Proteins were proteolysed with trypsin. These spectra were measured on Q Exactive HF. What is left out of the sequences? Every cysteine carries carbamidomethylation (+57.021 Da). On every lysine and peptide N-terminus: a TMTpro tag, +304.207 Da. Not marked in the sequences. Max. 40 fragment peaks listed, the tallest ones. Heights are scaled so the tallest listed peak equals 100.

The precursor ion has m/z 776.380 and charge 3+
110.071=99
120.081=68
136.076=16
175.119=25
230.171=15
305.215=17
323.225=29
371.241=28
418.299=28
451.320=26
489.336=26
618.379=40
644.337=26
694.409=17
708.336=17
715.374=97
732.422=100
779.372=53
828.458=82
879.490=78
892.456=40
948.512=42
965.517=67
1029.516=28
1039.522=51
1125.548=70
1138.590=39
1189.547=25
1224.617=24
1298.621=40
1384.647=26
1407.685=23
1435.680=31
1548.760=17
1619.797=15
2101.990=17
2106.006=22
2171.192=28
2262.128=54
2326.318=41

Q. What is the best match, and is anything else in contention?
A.
  LAENFCVCHLATGDM[+15.9949]LR - 99%

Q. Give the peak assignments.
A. 175.12 [y1+]; 708.34 [y6+]; 779.37 [y7+]; 892.46 [y8+]; 1029.52 [y9+]; 1189.55 [y10+]; 418.30 [b1+]; 489.34 [b2+]; 618.38 [b3+]; 732.42 [b4+]; 879.49 [b5+]; 1039.52 [b6+]; 1138.59 [b7+]; 1298.62 [b8+]; 1435.68 [b9+]; 1548.76 [b10+]; 1619.80 [b11+]; 371.24 [y3-CH4SO+]; 644.34 [y6-CH4SO+]; 715.37 [y7-CH4SO+]; 828.46 [y8-CH4SO+]; 965.52 [y9-CH4SO+]; 1125.55 [y10-CH4SO+]; 1224.62 [y11-CH4SO+]; 1384.65 [y12-CH4SO+]; 1407.69 [a9+]; 110.07 [imm H]; 120.08 [imm F]; 305.22 [tag ion]

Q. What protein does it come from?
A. Adenylate kinase 2, mitochondrial (Ak2, P29410), residues 35 to 51.

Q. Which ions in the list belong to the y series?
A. y1, y6, y7, y8, y9 and y10.